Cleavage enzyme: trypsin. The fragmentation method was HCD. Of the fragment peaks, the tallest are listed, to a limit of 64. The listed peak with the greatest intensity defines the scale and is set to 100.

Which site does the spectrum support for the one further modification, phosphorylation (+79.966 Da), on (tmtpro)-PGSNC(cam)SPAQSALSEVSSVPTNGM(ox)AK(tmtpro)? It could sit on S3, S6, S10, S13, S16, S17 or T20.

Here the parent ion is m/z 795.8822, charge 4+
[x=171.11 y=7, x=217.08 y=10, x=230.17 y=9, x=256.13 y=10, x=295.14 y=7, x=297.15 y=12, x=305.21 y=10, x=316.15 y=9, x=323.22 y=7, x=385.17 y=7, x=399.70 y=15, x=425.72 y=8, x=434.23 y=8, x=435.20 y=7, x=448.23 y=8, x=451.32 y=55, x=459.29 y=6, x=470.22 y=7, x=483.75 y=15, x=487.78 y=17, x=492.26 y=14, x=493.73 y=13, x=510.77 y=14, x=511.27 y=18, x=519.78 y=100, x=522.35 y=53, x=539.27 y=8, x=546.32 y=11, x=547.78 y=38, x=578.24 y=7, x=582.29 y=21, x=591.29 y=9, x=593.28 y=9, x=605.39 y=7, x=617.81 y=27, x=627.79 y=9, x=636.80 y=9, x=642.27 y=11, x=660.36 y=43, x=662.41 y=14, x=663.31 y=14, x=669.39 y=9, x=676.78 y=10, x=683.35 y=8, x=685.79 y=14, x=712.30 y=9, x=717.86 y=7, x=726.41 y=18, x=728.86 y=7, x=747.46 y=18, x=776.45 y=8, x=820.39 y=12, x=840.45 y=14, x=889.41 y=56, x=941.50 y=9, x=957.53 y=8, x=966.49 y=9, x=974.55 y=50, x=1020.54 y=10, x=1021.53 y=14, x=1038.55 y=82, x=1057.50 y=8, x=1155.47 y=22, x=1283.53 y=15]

The site turns out to be S6: (tmtpro)-PGSNC(cam)S(ph)PAQSALSEVSSVPTNGM(ox)AK(tmtpro). b3 at 546.32, b4 at 660.36 and b5 at 820.39: consistent with S6, not with S3. Compatible with b8 at 1155.47 and b9 at 1283.53: S6. Not compatible: S10. Fits S6, not S13: b8 at 1155.47 and b9 at 1283.53.

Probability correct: 0.99
Fragment annotation:
217.08: int SE
297.15: int PAQ
305.21: intact tag
316.15: int SEV
451.32: y1
459.29: b2
487.78: y7-CH4SO(2+)
510.77: y7-H2O(2+)
511.27: y7-NH3(2+)
519.78: y7(2+)
522.35: y2
546.32: b3
605.39: y3-CH4SO
660.36: b4
662.41: y4-CH4SO
669.39: y3
726.41: y4
776.45: y5-CH4SO
820.39: b5
840.45: y5
889.41: b6-H3PO4
941.50: y6
974.55: y7-CH4SO
1020.54: y7-H2O
1021.53: y7-NH3
1038.55: y7
1057.50: b8-H3PO4
1155.47: b8
1283.53: b9